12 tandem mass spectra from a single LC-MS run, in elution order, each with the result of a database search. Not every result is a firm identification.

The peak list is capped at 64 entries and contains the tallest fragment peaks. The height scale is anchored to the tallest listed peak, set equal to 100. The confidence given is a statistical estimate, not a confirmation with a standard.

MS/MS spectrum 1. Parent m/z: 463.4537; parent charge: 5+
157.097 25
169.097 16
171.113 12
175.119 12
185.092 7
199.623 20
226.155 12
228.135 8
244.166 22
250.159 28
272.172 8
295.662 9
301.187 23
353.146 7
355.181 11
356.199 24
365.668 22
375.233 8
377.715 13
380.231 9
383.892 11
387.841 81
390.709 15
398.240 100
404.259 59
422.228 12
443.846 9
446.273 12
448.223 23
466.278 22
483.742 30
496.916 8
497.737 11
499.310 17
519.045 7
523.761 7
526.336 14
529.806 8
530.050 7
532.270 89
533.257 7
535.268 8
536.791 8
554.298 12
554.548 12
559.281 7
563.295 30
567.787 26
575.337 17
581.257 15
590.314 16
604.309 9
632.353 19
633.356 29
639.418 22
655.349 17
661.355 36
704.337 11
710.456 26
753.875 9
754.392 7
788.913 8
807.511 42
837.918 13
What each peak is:
m/z 171.113: b2
m/z 199.623: y4++
m/z 226.155: y2-H2O
m/z 244.166: y2
m/z 301.187: y3
m/z 377.715: b7-H3PO4++
m/z 380.231: y4-H2O
m/z 383.892: y12+++
m/z 398.240: y4
m/z 404.259: y8++
m/z 526.336: y5
m/z 535.268: b15+++
m/z 575.337: y12++
m/z 639.418: y6
m/z 710.456: y7
m/z 753.875: b14++
m/z 807.511: y8
m/z 837.918: b16++
Leading candidate: VAEKRTS[Phospho]PSKPSSAPALKPGPK [0.75]; alternatively VAEKRT[Phospho]SPSKPSSAPALKPGPK [0.10]
The site of the modification is ambiguous.

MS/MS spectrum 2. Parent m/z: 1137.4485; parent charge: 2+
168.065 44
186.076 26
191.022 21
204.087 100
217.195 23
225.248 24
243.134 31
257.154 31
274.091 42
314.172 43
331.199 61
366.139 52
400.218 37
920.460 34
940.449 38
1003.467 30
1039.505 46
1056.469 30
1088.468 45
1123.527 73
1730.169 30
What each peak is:
m/z 243.134: b2
m/z 314.172: b3
m/z 331.199: y3
m/z 400.218: y4-H3PO4
m/z 940.449: b9
m/z 1088.468: precursor-H3PO4++
Leading candidate: LEAVSHTSDM[Oxidation]HC[Carbamidomethyl]GYGDS[Phospho]PSK [0.90]

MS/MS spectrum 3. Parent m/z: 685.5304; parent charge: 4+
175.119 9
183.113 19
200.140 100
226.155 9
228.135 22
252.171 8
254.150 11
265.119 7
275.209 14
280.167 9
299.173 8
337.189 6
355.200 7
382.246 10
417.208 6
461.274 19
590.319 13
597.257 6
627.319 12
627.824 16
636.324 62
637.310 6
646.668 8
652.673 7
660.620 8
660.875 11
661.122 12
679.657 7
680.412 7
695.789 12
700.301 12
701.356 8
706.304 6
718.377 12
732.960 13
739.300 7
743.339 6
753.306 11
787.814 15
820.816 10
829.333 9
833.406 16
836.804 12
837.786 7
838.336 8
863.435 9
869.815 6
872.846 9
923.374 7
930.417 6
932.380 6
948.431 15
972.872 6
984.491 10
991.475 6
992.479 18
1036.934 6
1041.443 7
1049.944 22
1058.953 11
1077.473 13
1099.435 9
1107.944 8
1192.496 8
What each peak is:
m/z 200.140: a2
m/z 226.155: internal KP
m/z 228.135: b2
m/z 254.150: b5-NH3++
m/z 275.209: y2
m/z 299.173: b3
m/z 355.200: internal PGVT
m/z 382.246: internal KPGV
m/z 417.208: y7++
m/z 461.274: y4
m/z 590.319: y5
m/z 680.412: b7
m/z 695.789: y12-H3PO4++
m/z 701.356: y6-NH3
m/z 718.377: y6
m/z 753.306: y13-H3PO4++
m/z 833.406: y7
m/z 836.804: y14-H3PO4++
m/z 930.417: y8-H2O
m/z 948.431: y8
m/z 1077.473: y9
m/z 1107.944: y20-H3PO4++
m/z 1192.496: y10
Leading candidate: NLAKPGVTSTS[Phospho]DS[Phospho]EDEDDQEGEKK [0.70]; alternatively NLAKPGVTS[Phospho]TSDS[Phospho]EDEDDQEGEKK [0.15]; alternatively NLAKPGVT[Phospho]STSDS[Phospho]EDEDDQEGEKK [0.10]; alternatively NLAKPGVTST[Phospho]SDS[Phospho]EDEDDQEGEKK [0.05]
The site of the modification is ambiguous.

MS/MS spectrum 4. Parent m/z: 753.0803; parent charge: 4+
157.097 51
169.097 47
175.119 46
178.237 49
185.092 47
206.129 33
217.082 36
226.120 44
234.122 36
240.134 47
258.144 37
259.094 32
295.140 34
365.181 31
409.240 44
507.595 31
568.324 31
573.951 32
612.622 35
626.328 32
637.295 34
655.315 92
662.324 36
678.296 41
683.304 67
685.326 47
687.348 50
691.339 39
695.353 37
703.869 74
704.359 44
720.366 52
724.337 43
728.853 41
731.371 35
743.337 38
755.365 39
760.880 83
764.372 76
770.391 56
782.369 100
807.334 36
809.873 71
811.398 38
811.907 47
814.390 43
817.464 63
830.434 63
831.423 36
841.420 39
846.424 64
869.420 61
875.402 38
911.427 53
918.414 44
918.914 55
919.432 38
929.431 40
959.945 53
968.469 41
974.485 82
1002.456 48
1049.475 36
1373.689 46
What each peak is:
m/z 157.097: a2
m/z 185.092: b2
m/z 612.622: y17+++
m/z 655.315: a7
m/z 678.296: y7
m/z 683.304: b7
m/z 687.348: y13++
m/z 728.853: y14-H3PO4++
m/z 743.337: y20+++
m/z 764.372: b8-H2O
m/z 782.369: b8
m/z 807.334: y8
m/z 869.420: y17-H3PO4++
m/z 918.414: y17++
m/z 918.914: y17++ isotope
m/z 959.945: y18-H3PO4++
m/z 1049.475: y10
m/z 1373.689: y13
Leading candidate: SPPDQSAVPNT[Phospho]PPST[Phospho]PVKLEEAGDGC[Carbamidomethyl]AK [0.65]; alternatively SPPDQSAVPNT[Phospho]PPS[Phospho]TPVKLEEAGDGC[Carbamidomethyl]AK [0.20]
The site of the modification is ambiguous.

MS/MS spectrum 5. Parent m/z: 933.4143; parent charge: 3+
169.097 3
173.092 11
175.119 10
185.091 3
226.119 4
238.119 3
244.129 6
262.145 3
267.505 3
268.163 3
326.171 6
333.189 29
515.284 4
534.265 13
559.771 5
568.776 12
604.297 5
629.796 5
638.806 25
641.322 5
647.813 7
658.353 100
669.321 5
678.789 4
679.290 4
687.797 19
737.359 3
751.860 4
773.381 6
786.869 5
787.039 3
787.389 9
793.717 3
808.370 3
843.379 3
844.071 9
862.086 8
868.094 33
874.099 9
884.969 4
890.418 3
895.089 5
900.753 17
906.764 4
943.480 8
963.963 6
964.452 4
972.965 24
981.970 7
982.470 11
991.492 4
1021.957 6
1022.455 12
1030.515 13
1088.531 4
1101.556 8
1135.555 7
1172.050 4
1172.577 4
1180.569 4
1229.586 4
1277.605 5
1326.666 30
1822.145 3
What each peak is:
m/z 169.097: internal AP
m/z 173.092: b2
m/z 175.119: y1
m/z 185.091: internal PS
m/z 226.119: b3-H2O
m/z 244.129: b3
m/z 326.171: internal LDP
m/z 333.189: y3
m/z 534.265: b10++
m/z 568.776: b11-H3PO4++
m/z 604.297: b12-H3PO4++
m/z 641.322: y6-NH3
m/z 658.353: y6
m/z 687.797: b13-H3PO4++
m/z 773.381: y7
m/z 900.753: precursor-H3PO4+++
m/z 943.480: y9
m/z 1021.957: b21-H3PO4++
m/z 1022.455: b21-H3PO4++ isotope
m/z 1030.515: y10
m/z 1101.556: y11
m/z 1172.577: y12
m/z 1326.666: y14
Leading candidate: TAAPSPDRRDS[Phospho]AS[Phospho]PGAASGLDPLDSAR [0.85]; alternatively TAAPS[Phospho]PDRRDSAS[Phospho]PGAASGLDPLDSAR [0.15]
The site of the modification is ambiguous.

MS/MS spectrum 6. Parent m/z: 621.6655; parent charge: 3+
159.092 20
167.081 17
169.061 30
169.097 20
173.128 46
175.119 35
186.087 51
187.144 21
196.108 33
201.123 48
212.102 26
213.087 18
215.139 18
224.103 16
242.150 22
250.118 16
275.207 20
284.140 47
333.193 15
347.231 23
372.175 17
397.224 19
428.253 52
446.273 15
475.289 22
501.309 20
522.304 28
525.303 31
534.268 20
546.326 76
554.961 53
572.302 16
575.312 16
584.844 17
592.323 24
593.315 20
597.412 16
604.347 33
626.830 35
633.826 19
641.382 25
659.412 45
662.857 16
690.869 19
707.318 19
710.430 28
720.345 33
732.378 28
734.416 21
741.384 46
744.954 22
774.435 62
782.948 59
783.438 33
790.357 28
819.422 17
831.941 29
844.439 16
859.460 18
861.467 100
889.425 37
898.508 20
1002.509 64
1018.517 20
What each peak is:
m/z 159.092: W immonium
m/z 173.128: a2
m/z 201.123: b2
m/z 242.150: y4-H2O++
m/z 275.207: y2
m/z 501.309: y4
m/z 534.268: y9++
m/z 554.961: y14+++
m/z 584.844: y11-H3PO4++
m/z 633.826: y11++
m/z 641.382: y12-H3PO4++
m/z 734.416: y13-H3PO4++
m/z 782.948: y14-H3PO4++
m/z 831.941: y14++
Leading candidate: VTPWLAQASKLS[Phospho]PEKK [0.60]; alternatively VTPWLAQAS[Phospho]KLSPEKK [0.30]
The site of the modification is ambiguous.

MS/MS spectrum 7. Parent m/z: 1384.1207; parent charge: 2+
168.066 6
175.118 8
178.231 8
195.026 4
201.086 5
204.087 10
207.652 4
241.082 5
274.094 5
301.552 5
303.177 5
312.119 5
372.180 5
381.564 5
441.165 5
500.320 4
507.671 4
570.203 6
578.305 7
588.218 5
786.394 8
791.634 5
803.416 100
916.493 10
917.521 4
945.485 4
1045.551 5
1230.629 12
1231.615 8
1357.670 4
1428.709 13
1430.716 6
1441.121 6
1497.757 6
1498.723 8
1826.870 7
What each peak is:
m/z 175.118: y1
m/z 201.086: b2
m/z 303.177: y2
m/z 312.119: b3-H2O
m/z 441.165: b4-H2O
m/z 570.203: b5-H2O
m/z 578.305: y4
m/z 588.218: b5
m/z 786.394: y6-NH3
m/z 803.416: y6
m/z 916.493: y7
m/z 1230.629: y10
m/z 1428.709: y12
m/z 1497.757: y13-H3PO4
m/z 1826.870: y17-H3PO4
Leading candidate: EAEEELAASGGQS[Phospho]PTGEQIPQFQQR [0.80]; alternatively EAEEELAAS[Phospho]GGQSPTGEQIPQFQQR [0.10]
The site of the modification is ambiguous.

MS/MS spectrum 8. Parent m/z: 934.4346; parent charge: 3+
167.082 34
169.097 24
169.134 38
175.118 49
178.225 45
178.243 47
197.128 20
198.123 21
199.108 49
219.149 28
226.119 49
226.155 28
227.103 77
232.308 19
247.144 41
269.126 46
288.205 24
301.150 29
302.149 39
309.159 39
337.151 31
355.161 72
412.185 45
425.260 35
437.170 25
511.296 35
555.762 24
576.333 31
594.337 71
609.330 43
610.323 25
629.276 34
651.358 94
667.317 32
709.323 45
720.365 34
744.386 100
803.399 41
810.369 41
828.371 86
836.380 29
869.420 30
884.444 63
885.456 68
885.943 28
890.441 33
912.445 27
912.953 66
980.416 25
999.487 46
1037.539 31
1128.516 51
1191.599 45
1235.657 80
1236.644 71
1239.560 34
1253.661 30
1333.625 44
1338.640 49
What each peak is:
m/z 169.134: a2
m/z 175.118: y1
m/z 197.128: b2
m/z 302.149: internal PGF
m/z 355.161: internal PAEG
m/z 412.185: internal PEGQ
m/z 425.260: y3
m/z 651.358: y5
m/z 667.317: y11++
m/z 810.369: b9-H2O
m/z 828.371: b9
m/z 1235.657: y11-H3PO4
m/z 1333.625: y11
Leading candidate: VPAEGSEGTPEGQAGTPGFLTS[Phospho]PELHR [0.85]; alternatively VPAEGSEGTPEGQAGTPGFLT[Phospho]SPELHR [0.05]
The site of the modification is ambiguous.

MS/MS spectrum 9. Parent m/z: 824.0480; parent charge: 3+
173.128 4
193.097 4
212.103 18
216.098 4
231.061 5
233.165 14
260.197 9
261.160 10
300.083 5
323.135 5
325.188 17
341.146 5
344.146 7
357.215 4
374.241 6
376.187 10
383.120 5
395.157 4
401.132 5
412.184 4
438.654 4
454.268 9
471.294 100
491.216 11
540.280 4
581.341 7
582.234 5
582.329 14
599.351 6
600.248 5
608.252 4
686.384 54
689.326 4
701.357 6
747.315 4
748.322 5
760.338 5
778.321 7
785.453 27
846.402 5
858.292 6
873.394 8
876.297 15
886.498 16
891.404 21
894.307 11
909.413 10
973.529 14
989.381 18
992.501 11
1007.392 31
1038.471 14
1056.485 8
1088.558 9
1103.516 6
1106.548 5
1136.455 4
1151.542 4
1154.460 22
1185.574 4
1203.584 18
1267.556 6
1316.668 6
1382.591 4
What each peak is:
m/z 212.103: internal PN
m/z 216.098: internal SQ
m/z 231.061: internal DD
m/z 233.165: internal IF-CO
m/z 260.197: y2
m/z 261.160: internal IF
m/z 325.188: internal PNL
m/z 344.146: internal LDD
m/z 357.215: y3-NH3
m/z 374.241: y3
m/z 376.187: internal FLD
m/z 438.654: b7-H2O++
m/z 454.268: y4-NH3
m/z 471.294: y4
m/z 491.216: internal FLDD
m/z 582.329: y5-NH3
m/z 599.351: y5
m/z 608.252: b5-H3PO4
m/z 686.384: y6
m/z 785.453: y7
m/z 876.297: b7-H2O
m/z 886.498: y8
m/z 894.307: b7
m/z 909.413: b8-H3PO4
m/z 973.529: y9
m/z 989.381: b8-H2O
m/z 1007.392: b8
m/z 1056.485: b9-H3PO4
m/z 1088.558: y10
m/z 1136.455: b9-H2O
m/z 1154.460: b9
m/z 1185.574: y11-H2O
m/z 1203.584: y11
m/z 1267.556: b10
m/z 1316.668: y12
Leading candidate: KYSS[Phospho]C[Carbamidomethyl]STIFLDDSTVSQPNLK [0.45]; alternatively KYS[Phospho]SC[Carbamidomethyl]STIFLDDSTVSQPNLK [0.45]; alternatively KYSSC[Carbamidomethyl]S[Phospho]TIFLDDSTVSQPNLK [0.05]
The site of the modification is ambiguous.

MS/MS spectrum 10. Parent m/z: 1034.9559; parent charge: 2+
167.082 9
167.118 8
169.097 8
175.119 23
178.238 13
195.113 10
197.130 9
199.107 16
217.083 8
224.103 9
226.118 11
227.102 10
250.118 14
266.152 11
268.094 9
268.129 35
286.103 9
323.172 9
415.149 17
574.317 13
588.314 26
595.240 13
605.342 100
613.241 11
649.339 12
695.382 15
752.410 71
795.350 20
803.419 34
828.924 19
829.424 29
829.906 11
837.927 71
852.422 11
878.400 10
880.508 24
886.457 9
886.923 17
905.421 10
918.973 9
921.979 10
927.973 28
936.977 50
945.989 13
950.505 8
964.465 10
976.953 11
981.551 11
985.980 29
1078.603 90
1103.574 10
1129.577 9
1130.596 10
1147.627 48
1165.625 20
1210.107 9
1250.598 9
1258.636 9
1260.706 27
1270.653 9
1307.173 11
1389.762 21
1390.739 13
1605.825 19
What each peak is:
m/z 175.119: y1
m/z 199.107: b2
m/z 217.083: internal SE
m/z 268.129: b3-H3PO4
m/z 574.317: y10-H3PO4++
m/z 588.314: y5-NH3
m/z 605.342: y5
m/z 613.241: b6-H3PO4
m/z 695.382: y12-H3PO4++
m/z 752.410: y6
m/z 803.419: y14-H3PO4++
m/z 880.508: y7
m/z 886.923: y15-H3PO4++
m/z 981.551: y8
m/z 985.980: precursor-H3PO4++
m/z 1078.603: y9
m/z 1147.627: y10-H3PO4
m/z 1260.706: y11-H3PO4
m/z 1389.762: y12-H3PO4
m/z 1605.825: y14-H3PO4
Leading candidate: TPS[Phospho]SEEIS[Phospho]PTKFPGLYR [0.98]

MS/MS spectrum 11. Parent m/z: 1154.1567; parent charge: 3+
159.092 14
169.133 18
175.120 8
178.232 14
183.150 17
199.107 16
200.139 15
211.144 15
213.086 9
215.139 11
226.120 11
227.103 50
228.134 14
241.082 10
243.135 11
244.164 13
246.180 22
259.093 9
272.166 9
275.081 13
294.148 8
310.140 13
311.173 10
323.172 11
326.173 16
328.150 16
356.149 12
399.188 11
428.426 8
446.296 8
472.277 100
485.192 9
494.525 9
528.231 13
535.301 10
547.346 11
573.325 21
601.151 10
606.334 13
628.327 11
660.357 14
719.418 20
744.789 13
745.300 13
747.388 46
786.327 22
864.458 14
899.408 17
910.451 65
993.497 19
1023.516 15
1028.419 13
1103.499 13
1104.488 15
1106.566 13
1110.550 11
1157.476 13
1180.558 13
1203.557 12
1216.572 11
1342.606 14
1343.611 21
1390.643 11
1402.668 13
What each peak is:
m/z 246.180: y2
m/z 310.140: internal PET-H2O
m/z 326.173: internal PEV
m/z 328.150: internal PET
m/z 399.188: internal PETA
m/z 472.277: y4
m/z 528.231: internal PETAE
m/z 573.325: y5
m/z 660.357: y6
m/z 747.388: y7
m/z 910.451: y8
m/z 1103.499: b10
m/z 1216.572: b11
Leading candidate: IGFPETAEEELEEIAS[Phospho]ENS[Phospho]DSIYSSTPEVK [0.65]; alternatively IGFPETAEEELEEIASENS[Phospho]DS[Phospho]IYSSTPEVK [0.10]; alternatively IGFPETAEEELEEIAS[Phospho]ENSDS[Phospho]IYSSTPEVK [0.10]
The site of the modification is ambiguous.

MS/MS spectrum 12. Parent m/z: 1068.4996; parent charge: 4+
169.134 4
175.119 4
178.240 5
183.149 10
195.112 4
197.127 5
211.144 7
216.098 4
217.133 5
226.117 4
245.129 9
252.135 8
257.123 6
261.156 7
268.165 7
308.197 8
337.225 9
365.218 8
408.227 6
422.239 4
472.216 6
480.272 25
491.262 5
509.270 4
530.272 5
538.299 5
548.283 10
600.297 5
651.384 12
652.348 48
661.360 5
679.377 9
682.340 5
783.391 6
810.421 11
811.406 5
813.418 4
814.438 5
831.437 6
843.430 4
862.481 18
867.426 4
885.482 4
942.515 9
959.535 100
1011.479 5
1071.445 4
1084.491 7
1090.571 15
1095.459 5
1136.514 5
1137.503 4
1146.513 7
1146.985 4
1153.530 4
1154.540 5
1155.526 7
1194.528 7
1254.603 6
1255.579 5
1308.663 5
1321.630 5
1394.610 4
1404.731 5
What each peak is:
m/z 183.149: internal IP-CO
m/z 195.112: internal PP
m/z 211.144: internal IP
m/z 216.098: b2
m/z 217.133: internal PF-CO
m/z 245.129: internal PF
m/z 252.135: internal PGP
m/z 257.123: internal QQ
m/z 261.156: y2
m/z 268.165: internal IPG
m/z 308.197: internal PPL
m/z 365.218: internal IPGP
m/z 408.227: y3
m/z 422.239: internal PGPLG
m/z 472.216: b4
m/z 480.272: y8++
m/z 509.270: internal PGPLGS
m/z 652.348: y5
m/z 862.481: y7
m/z 942.515: y8-NH3
m/z 959.535: y8
m/z 1084.491: b9
m/z 1090.571: y9
m/z 1155.526: b10
m/z 1254.603: b11
m/z 1404.731: y13
Leading candidate: SQQQKPEEEAVS[Phospho]SSQS[Phospho]PTATEIPGPLGSGLMPPLPFFNK [0.15]; alternatively SQQQKPEEEAVSS[Phospho]SQS[Phospho]PTATEIPGPLGSGLMPPLPFFNK [0.15]; alternatively SQQQKPEEEAVSSS[Phospho]QS[Phospho]PTATEIPGPLGSGLMPPLPFFNK [0.15]; alternatively SQQQKPEEEAVSSSQS[Phospho]PTAT[Phospho]EIPGPLGSGLMPPLPFFNK [0.05]
The site of the modification is ambiguous.

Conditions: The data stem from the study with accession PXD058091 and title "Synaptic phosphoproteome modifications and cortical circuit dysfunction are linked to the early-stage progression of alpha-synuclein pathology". Source organism: Mus musculus. Recorded for this sample: strain: C57; material: sensorimotor cortex homogenate; treatment: alpha-synuclein preformed fibrils; time: 3 months post-injection; extract: phosphopeptide enrichment (PolyMAC). Enzyme: trypsin. Fragmentation: HCD; instrument: Orbitrap Fusion Lumos.